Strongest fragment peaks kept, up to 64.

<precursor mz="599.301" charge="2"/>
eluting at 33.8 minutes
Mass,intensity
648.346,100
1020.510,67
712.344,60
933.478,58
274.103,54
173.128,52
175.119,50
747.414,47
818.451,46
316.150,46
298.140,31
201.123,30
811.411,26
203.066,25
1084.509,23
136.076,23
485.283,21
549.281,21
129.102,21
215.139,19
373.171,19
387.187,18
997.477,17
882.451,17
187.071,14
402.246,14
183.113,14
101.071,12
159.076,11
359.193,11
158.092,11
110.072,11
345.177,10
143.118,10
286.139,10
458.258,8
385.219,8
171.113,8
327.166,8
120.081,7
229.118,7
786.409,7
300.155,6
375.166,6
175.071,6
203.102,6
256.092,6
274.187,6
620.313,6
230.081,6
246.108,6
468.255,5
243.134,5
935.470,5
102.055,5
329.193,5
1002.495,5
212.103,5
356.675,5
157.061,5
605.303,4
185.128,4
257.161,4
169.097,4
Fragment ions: 175.119 y1 +R; 274.187 y2 +V; 402.246 y3 +Q; 549.281 y4 +M[+15.9949]; 712.344 y5 +Y; 356.675 y5^2+; 811.411 y6 +V; 882.451 y7 +A; 997.477 y8 +D; 1084.509 y9 +S; 201.123 b2 +IS; 316.150 b3 +D; 387.187 b4 +A; 158.092 y1-17; 257.161 y2-17; 385.219 y3-17; 485.283 y4-64; 648.346 y5-64; 747.414 y6-64; 818.451 y7-64; 933.478 y8-64; 1020.510 y9-64; 183.113 b2-18; 298.140 b3-18; 173.128 a2; 359.193 a4; 143.118 internal-AV-28; 159.076 internal-DA-28; 171.113 internal-AV; 175.071 internal-SD-28; 187.071 internal-DA; 203.066 internal-SD; 256.092 internal-SDA-18; 274.103 internal-SDA; 286.139 internal-DAV; 373.171 internal-SDAV; 375.166 internal-M[+15.9949]QV; 101.071 imm(Q); 136.076 imm(Y)
Putative peptide: ISDAVYM[+15.9949]QVR (prob. 0.99)
Calculated mass: 1196.5860 Da; Protein match: Tic20 family protein (Synpcc7942_0192, Q31RU5); Observed mass: 1196.587 Da; Residues whose order the peaks leave open: none

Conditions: Derived from Synechococcus elongatus PCC 7942 = FACHB-805. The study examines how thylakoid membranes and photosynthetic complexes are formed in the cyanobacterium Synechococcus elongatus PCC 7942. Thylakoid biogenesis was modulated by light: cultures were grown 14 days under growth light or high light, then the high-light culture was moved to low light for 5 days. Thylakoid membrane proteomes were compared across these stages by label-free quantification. Experimental condition: strain: PCC 7942; material: isolated thylakoid membranes; genotype: wild type; medium: BG11; treatment: growth light (40 µmol photons m-2 s-1); time: 14 days. Protease for the digest: trypsin. Source instrument: Q Exactive.